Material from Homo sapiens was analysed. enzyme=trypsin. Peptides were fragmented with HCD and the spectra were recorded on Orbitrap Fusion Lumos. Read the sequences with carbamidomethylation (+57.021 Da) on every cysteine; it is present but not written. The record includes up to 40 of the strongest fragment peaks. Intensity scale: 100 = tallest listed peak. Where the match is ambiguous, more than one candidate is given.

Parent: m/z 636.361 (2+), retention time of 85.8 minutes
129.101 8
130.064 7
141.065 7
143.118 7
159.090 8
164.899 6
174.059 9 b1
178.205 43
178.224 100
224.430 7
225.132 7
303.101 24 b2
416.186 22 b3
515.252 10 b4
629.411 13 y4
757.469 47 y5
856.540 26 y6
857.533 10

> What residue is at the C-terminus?
The residue is arginine (R).

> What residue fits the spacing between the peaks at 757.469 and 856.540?
gap=99.071; residue=valine (V); residue mass=99.068

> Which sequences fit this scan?
[Acetyl]-MELVQVLK[GG]R 0.99